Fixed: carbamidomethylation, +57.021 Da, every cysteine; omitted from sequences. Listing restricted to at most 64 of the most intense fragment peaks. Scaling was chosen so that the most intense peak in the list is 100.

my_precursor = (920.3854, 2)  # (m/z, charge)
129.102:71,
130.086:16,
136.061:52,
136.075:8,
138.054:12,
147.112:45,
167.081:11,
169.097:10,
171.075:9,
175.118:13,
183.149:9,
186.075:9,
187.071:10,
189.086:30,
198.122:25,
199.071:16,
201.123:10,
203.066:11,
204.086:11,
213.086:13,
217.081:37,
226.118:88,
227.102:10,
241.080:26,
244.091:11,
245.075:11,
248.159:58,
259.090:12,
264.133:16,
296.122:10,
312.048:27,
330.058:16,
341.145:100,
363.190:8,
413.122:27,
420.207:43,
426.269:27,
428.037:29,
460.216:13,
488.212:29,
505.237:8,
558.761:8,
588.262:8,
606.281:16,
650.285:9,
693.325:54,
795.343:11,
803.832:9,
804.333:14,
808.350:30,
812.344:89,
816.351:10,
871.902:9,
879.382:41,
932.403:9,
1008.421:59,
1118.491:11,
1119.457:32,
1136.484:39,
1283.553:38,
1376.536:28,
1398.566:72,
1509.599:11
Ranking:
* SEPQDFQEADSWGDTK, 0.99
PTMs: none | Formula: C78H110N20O32 | Monoisotopic mass: 1838.7595 Da | Mass error: -1.8 ppm | Matched intensity: 70% | Cleavages seen: 13 of 15 | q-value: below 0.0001
Peak identities: y1 147.112, y2 248.159, y3 363.190, y4 420.207, y5 606.281, y6 693.325, y7 808.350, y8 879.382, y9 1008.421, y10 1136.484, y11 1283.553, y12 1398.566, y14++ 812.344, b2 217.081, y1-H2O 129.102, y1-NH3 130.086, y10-NH3 1119.457, y13-NH3 1509.599, y14-NH3++ 803.832, b2-H2O 199.071, b3-H2O 296.122, a2 189.086, int. AD 187.071, int. PQ-CO 198.122, int. DS 203.066, int. PQ 226.118, int. EP 227.102, int. QD 244.091, int. PQD 341.145, int. PQDF 488.212, y14-NH3++ isotope 804.333

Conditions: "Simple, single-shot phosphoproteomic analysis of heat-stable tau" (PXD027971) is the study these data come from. Species in the dataset: Macaca mulatta and Rattus norvegicus. Experimental condition: material: dorsolateral prefrontal cortex; time: 15.5 years of age; age group: young; extract: heat-stable fraction, TiO2 phosphopeptide enrichment. The sample was digested using trypsin. Data were collected on Q Exactive.